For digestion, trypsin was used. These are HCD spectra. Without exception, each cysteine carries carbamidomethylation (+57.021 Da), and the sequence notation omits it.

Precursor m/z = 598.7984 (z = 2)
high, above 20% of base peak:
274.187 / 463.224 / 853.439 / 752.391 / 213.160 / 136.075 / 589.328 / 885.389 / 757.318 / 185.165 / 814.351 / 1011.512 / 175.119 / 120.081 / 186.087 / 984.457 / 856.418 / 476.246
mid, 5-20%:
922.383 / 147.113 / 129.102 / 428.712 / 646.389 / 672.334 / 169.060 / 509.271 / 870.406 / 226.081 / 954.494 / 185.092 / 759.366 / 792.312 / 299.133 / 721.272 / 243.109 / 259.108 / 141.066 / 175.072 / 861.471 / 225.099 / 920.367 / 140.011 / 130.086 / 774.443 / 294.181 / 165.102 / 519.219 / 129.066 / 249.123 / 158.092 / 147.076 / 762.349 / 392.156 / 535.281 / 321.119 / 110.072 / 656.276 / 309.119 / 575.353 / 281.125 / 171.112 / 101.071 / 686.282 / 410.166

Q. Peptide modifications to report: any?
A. Nope.

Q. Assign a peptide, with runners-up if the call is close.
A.
#1 ANGTTYLSDVR, very high, 99%

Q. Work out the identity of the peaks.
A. 136.08 is imm. Y, 158.09 is a2, 169.06 is b2-NH3, 175.12 is y1, 186.09 is b2, 225.10 is b3-H2O, 226.08 is b3-NH3, 243.11 is b3, 274.19 is y2, 476.25 is y4, 589.33 is y5, 752.39 is y6, 853.44 is y7, 954.49 is y8, 1011.51 is y9

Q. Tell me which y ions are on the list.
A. y1, y2, y4, y5, y6, y7, y8 and y9.

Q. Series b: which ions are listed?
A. b2 and b3.